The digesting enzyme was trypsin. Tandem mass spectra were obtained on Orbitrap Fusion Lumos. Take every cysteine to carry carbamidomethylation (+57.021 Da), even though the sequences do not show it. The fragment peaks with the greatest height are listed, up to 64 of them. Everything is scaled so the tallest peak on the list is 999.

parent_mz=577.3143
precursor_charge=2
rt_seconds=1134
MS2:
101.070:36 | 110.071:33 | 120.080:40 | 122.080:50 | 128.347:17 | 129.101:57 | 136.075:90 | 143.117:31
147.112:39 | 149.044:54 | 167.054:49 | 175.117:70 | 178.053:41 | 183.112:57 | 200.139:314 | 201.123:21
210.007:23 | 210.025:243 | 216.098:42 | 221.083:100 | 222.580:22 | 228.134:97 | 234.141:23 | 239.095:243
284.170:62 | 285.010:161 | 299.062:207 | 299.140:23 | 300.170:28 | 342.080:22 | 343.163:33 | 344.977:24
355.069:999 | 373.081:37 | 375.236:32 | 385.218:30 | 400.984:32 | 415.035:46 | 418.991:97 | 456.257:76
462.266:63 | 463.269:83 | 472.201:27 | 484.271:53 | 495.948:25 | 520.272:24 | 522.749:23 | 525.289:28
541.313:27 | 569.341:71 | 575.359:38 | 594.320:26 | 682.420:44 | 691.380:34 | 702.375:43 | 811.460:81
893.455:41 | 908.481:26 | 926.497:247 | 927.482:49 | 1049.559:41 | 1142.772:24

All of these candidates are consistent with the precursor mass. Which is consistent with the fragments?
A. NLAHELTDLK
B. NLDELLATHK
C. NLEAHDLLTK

B.

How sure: very strong, 99%
Peak assignments: 200.14 [a2]; 926.50 [y8]; 228.13 [b2]; 811.46 [y7]; 456.26 [y4]; 569.34 [y5]; 284.17 [y2]; 129.10 [y1-H2O]; 682.42 [y6]; 147.11 [y1]; 110.07 [immonium H]; 343.16 [b3]; 385.22 [y3]; 472.20 [b4]; 908.48 [y8-H2O]